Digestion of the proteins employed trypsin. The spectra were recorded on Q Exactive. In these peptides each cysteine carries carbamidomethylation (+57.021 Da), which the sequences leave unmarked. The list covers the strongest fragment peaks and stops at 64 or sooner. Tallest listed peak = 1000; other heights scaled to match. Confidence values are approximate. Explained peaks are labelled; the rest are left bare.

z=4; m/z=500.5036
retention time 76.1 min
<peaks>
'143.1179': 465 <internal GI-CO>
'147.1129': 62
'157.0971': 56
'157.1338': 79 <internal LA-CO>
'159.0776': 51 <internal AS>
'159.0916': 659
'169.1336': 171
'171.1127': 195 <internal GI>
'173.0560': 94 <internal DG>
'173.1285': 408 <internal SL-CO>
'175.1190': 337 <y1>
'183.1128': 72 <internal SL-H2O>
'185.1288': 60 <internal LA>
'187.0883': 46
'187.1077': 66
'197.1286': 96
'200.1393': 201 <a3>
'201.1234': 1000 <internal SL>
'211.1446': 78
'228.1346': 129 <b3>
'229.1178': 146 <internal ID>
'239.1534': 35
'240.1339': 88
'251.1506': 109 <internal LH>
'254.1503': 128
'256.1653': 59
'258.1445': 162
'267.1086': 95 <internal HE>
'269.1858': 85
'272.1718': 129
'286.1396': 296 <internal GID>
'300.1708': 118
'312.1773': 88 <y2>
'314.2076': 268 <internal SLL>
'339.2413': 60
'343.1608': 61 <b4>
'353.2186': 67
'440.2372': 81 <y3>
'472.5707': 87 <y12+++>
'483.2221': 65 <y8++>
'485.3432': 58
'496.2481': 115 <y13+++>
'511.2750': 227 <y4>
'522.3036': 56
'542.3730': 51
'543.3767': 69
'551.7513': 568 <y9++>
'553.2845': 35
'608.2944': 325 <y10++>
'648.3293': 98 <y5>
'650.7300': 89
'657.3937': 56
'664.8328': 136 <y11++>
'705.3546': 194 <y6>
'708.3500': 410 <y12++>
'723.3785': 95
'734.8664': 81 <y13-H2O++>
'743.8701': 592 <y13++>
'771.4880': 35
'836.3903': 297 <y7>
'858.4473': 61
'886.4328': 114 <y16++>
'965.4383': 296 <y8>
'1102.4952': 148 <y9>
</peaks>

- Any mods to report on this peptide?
  No, nothing to report.

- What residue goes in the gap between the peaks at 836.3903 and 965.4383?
  Between the peaks lies a gap of 129.0480, matching glutamate (E), for which the residue mass is 129.0426.

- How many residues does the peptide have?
  Residue count: 19.

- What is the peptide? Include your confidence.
  GGIDGLASLLHEMGHAQHR, very strong, 99%

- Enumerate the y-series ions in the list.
  y1, y2, y3, y4, y5, y6, y7, y8, y9, y10, y11, y12, y13 and y16.